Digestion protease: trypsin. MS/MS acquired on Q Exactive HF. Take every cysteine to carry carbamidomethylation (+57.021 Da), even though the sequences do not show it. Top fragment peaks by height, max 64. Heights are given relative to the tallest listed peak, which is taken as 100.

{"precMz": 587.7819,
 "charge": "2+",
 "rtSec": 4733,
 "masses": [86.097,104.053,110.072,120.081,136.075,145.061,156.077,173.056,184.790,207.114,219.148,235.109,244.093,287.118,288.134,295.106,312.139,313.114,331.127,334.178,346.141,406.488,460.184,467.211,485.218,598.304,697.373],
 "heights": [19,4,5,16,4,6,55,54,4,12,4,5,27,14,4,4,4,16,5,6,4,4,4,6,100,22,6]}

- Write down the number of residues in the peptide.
  It contains 11 residues.

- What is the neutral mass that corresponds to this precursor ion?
  Taking the proton mass 1.00728 off the m/z and then multiplying by 2 gives 1173.549 Da.

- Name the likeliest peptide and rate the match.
  DGASFVIPTMH
Probability correct: 0.99

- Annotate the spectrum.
  immonium L/I 86.097 | immonium M 104.053 | immonium H 110.072 | immonium F 120.081 | a2 145.061 | y1 156.077 | b2 173.056 | int(SF-CO) 207.114 | int(SF) 235.109 | b3 244.093 | y2 287.118 | b4-H2O 313.114 | b4 331.127 | int(SFV) 334.178 | b5-H2O 460.184 | y4-H2O 467.211 | y4 485.218 | y5 598.304 | y6 697.373

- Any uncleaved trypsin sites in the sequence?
  Missed sites: 0.

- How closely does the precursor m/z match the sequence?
  The m/z calculates to 587.7817, so the error is +0.3 ppm.

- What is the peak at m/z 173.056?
  The peak at m/z 173.056 is the ion b2, which here means the first 2 residues (DG), charge 1+.

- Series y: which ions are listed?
  y1, y2, y4, y5 and y6.